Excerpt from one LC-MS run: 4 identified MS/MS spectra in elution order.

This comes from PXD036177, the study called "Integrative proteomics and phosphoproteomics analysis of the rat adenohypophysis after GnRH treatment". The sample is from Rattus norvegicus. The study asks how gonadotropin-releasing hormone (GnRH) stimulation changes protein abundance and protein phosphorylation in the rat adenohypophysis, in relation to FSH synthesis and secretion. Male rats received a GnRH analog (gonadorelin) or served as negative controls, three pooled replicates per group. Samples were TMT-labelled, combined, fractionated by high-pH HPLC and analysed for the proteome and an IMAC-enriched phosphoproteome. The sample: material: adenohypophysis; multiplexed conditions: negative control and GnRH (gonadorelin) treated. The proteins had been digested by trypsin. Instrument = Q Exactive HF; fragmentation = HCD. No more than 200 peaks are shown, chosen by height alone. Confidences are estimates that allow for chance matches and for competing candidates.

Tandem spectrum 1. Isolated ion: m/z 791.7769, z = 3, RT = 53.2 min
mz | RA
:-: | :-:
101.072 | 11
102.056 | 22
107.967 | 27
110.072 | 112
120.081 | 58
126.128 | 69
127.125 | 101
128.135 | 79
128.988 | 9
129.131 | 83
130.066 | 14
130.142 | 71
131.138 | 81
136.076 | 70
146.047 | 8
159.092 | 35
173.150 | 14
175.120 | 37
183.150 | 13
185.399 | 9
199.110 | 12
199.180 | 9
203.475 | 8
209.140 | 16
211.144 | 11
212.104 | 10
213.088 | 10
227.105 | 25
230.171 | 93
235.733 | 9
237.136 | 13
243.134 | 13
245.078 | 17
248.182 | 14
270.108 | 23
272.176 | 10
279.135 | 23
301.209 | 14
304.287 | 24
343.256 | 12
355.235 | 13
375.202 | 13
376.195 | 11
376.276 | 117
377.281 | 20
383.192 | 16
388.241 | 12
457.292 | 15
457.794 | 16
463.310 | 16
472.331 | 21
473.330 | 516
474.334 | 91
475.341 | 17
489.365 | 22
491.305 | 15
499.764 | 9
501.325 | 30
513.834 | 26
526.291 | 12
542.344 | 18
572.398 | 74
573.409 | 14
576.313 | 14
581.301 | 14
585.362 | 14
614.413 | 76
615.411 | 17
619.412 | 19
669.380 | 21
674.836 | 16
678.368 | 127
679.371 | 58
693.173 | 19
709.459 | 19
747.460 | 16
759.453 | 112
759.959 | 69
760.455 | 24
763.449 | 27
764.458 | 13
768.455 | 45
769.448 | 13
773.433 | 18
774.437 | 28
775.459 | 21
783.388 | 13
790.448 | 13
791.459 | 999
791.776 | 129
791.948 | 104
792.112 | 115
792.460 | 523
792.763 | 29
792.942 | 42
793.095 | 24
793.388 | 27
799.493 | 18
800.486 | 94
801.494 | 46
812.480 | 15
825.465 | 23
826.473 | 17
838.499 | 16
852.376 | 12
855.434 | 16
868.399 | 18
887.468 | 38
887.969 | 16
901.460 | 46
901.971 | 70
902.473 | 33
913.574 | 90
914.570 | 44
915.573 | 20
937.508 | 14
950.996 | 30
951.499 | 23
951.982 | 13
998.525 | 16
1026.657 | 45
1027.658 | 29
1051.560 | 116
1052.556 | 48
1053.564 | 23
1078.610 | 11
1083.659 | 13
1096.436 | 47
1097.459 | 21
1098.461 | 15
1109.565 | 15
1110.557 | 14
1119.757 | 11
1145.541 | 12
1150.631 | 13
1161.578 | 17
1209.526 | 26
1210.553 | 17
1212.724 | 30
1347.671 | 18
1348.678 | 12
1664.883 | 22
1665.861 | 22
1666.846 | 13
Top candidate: (tmt)-ASILWLIGEYC(cam)EHVPK(tmt)
Confidence in the match: confident
Modifications: a TMT 6/10/11-plex tag on the N-terminus, carbamidomethylation on C11 and a TMT 6/10/11-plex tag on K16
Intensity explained: 42%
Fragment matches: y1 376.276, y2 473.330, y3 572.398, y4 709.459, y4²⁺ 355.235, y5 838.499, y6 998.525, y6²⁺ 499.764, y7 1161.578, y7²⁺ 581.301, y9 1347.671, b1 301.209, b2 388.241, b3 501.325, b4 614.413, b5 800.486, b6 913.574, b7 1026.657, b9 1212.724, b12 1664.883, b13²⁺ 901.460, b14²⁺ 950.996, p³⁺ 791.776, internal HV-CO 209.140, internal HV 237.136, imm E 102.056, imm H 110.072, imm Y 136.076, imm W 159.092, whole tag 230.171, tag reporter 126.128, tag reporter 127.125, tag reporter 128.135, tag reporter 129.131, tag reporter 130.142, tag reporter 131.138, y1 isotope 377.281, y2 isotope 474.334, y2 2nd isotope 475.341, b4 isotope 615.411, p³⁺ isotope 792.112, b5 isotope 801.494, b6 isotope 914.570, b6 2nd isotope 915.573, b14²⁺ isotope 951.499, b7 isotope 1027.658, y9 isotope 1348.678

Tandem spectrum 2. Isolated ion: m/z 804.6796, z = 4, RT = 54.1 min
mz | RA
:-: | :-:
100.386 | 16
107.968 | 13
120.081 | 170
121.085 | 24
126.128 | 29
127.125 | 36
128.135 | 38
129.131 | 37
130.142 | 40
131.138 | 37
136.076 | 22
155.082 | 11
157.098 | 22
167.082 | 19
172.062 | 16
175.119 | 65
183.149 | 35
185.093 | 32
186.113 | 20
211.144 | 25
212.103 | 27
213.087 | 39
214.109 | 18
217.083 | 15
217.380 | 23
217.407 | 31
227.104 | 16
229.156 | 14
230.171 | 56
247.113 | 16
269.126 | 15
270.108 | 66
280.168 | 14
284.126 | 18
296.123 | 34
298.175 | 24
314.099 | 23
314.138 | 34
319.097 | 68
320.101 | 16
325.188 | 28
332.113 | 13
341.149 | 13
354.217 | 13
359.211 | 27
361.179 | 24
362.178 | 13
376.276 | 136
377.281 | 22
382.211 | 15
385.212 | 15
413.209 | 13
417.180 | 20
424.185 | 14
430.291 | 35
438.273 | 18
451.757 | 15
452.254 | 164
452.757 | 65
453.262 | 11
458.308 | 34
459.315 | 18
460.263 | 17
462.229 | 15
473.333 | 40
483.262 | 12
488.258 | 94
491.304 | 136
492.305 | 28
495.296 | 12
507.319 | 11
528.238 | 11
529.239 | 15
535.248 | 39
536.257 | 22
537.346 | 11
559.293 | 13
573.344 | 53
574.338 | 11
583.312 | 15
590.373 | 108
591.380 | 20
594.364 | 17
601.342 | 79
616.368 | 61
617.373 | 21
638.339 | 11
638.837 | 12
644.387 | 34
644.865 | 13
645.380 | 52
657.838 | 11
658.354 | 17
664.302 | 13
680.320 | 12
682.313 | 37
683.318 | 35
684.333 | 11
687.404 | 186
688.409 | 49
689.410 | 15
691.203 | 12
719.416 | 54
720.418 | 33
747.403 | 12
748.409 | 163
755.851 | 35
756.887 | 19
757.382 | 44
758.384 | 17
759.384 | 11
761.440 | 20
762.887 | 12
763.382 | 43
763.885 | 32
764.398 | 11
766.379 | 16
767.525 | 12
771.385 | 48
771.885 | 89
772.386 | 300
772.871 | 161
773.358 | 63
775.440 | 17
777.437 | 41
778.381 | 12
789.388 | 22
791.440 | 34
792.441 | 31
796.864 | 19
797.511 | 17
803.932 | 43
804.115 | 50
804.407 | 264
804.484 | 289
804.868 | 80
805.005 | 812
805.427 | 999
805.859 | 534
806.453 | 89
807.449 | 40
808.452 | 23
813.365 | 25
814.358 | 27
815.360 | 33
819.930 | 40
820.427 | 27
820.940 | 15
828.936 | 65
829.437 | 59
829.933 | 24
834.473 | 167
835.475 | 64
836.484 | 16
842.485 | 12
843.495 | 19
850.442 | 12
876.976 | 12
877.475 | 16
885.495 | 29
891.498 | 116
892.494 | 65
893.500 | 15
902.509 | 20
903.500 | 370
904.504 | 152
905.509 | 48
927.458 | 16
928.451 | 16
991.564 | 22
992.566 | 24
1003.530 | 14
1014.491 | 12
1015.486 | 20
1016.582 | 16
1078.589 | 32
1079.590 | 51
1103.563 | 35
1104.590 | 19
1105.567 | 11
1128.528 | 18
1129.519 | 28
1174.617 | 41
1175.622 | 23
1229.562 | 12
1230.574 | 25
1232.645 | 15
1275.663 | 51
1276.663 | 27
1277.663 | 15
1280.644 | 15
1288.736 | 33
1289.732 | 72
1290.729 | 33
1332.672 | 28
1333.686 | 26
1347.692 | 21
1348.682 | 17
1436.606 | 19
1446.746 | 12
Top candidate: (tmt)-SIWAFGPDATGPNILVDDTLPSEVDK(tmt)
Confidence in the match: confident
Modifications: a TMT 6/10/11-plex tag on the N-terminus and a TMT 6/10/11-plex tag on K26
Intensity explained: 34%
Fragment matches: y1 376.276, y2 491.304, y3 590.373, y4 719.416, y5 806.453, y6 903.500, y6²⁺ 452.254, y7 1016.582, y9 1232.645, y10 1347.692, y11 1446.746, b2 430.291, b3 616.368, b4 687.404, b5 834.473, b6 891.498, b8 1103.563, b9 1174.617, b10 1275.663, b11 1332.672, y3-NH3 573.344, y6-H2O 885.495, y19-H2O²⁺ 1105.567, internal GPN 269.126, internal GPD 270.108, internal LPS-H2O 280.168, internal PDA 284.126, internal PSE-H2O 296.123, internal LPS 298.175, internal PSE 314.138, internal PNI 325.188, internal GPDA 341.149, internal GPNI 382.211, internal FGPD 417.180, internal PNIL 438.273, imm F 120.081, whole tag 230.171, tag reporter 126.128, tag reporter 127.125, tag reporter 128.135, tag reporter 129.131, tag reporter 130.142, tag reporter 131.138, imm F isotope 121.085, y1 isotope 377.281, y6²⁺ isotope 452.757, y6²⁺ 2nd isotope 453.262, y2 isotope 492.305, y3 isotope 591.380, b3 isotope 617.373, b4 isotope 688.409, b4 2nd isotope 689.410, y4 isotope 720.418, y5 isotope 807.449, y5 2nd isotope 808.452, b5 isotope 835.475, b5 2nd isotope 836.484, b6 isotope 892.494, b6 2nd isotope 893.500, y6 isotope 904.504, y6 2nd isotope 905.509, b9 isotope 1175.622, b10 isotope 1276.663, b10 2nd isotope 1277.663, b11 isotope 1333.686

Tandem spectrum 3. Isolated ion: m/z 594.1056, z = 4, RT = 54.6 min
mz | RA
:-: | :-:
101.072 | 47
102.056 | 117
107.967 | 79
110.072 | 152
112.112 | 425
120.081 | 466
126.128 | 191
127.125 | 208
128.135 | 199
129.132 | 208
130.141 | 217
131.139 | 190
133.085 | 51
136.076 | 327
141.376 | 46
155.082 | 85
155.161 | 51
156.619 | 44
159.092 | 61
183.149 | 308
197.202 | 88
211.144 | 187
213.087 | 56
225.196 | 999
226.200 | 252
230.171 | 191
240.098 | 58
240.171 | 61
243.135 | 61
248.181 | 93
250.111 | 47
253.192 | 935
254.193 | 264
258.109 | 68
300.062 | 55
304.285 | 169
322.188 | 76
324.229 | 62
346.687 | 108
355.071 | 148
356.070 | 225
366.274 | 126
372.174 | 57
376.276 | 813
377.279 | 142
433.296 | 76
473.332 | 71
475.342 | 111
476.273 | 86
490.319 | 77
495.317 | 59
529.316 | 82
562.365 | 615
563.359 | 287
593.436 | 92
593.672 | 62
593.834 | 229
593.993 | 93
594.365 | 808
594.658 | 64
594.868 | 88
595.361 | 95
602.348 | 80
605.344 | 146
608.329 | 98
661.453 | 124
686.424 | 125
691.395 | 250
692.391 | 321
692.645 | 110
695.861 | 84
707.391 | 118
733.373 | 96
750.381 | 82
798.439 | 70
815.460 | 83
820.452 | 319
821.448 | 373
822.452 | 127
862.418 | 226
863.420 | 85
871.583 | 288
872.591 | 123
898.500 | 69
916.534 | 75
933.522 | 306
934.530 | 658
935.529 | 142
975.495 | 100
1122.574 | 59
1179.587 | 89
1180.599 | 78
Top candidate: (tmt)-VM(ox)QEEIFGPILPIVSVK(tmt)
Confidence in the match: confident
Modifications: a TMT 6/10/11-plex tag on the N-terminus, oxidation on M2 and a TMT 6/10/11-plex tag on K17
Intensity explained: 30%
Fragment matches: y1 376.276, y2 475.342, y3 562.365, y4 661.453, y6 871.583, b2 476.273, b4 733.373, b5 862.418, b6 975.495, b7 1122.574, b8 1179.587, imm Q 101.072, imm E 102.056, imm F 120.081, whole tag 230.171, tag reporter 126.128, tag reporter 127.125, tag reporter 128.135, tag reporter 129.132, tag reporter 130.141, tag reporter 131.139, y1 isotope 377.279, b5 isotope 863.420, y6 isotope 872.591, b8 isotope 1180.599

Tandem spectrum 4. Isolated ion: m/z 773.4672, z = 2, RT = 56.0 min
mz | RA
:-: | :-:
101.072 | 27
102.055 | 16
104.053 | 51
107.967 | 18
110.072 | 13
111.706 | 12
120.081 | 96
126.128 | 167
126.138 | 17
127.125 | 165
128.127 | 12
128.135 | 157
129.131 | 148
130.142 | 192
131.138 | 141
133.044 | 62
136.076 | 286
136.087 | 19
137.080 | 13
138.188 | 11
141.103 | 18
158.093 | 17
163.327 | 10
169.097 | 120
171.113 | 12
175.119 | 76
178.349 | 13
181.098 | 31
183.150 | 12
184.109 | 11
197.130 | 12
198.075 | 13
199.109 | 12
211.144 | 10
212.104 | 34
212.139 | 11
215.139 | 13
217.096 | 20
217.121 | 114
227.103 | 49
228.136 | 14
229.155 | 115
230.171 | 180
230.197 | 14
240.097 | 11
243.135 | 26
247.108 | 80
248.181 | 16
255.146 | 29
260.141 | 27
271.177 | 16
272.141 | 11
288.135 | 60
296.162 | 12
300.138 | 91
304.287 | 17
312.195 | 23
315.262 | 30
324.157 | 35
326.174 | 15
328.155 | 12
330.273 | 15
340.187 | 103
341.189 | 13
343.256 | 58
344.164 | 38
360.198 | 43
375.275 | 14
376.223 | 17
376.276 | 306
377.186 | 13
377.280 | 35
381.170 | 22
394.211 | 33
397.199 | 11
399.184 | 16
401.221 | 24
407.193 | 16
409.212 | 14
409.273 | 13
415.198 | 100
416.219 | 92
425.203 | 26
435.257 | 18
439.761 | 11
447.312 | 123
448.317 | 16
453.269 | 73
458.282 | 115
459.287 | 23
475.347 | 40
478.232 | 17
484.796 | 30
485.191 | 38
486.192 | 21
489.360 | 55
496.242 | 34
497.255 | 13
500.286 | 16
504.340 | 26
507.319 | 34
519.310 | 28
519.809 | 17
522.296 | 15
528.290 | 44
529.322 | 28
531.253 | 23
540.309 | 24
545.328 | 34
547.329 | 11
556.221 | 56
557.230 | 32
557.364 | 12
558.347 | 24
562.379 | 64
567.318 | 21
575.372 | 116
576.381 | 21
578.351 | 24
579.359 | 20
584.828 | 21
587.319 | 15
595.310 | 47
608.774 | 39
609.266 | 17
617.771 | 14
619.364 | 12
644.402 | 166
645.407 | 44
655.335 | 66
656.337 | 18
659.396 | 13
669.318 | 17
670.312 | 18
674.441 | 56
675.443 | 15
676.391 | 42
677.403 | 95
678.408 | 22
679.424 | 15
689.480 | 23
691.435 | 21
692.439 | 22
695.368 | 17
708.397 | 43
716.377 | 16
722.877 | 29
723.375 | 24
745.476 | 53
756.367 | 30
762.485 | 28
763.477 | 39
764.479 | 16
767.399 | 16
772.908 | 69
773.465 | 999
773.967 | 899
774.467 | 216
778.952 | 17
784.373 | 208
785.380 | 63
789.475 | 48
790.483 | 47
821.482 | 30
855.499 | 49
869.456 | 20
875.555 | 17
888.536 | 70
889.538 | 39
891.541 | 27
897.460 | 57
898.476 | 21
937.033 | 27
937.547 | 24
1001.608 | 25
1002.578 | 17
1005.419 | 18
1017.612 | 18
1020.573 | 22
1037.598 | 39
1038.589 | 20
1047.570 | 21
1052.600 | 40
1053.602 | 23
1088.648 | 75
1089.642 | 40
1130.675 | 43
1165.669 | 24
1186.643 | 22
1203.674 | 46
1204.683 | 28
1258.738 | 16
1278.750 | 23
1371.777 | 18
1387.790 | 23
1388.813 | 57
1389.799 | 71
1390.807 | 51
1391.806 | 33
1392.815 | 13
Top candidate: (tmt)-LDAFLVLEQLR
Confidence in the match: fairly confident
Modifications: a TMT 6/10/11-plex tag on the N-terminus
Intensity explained: 42%
Fragment matches: y1 175.119, y8 1017.612, y9 1088.648, y10 1203.674, b1 343.256, b2 458.282, b3 529.322, b4 676.391, b5 789.475, b6 888.536, b7 1001.608, b8 1130.675, b9 1258.738, y1-NH3 158.093, y2-NH3 271.177, y10-NH3 1186.643, a1 315.262, p²⁺ 773.465, imm Q 101.072, imm E 102.055, imm F 120.081, whole tag 230.171, tag reporter 126.128, tag reporter 127.125, tag reporter 128.127, tag reporter 128.135, tag reporter 129.131, tag reporter 130.142, tag reporter 131.138, b2 isotope 459.287, p²⁺ isotope 773.967, p²⁺ 2nd isotope 774.467, b5 isotope 790.483, b6 isotope 889.538, y10 isotope 1204.683
Probably mixed in: (tmt)-LMAVPNLSMLETIDSVK(tmt) [z=3] - y1 376.276, y2 475.347, y3 562.379, b4 644.402, y4 677.403, b6 855.499, y6 891.541, y7 1020.573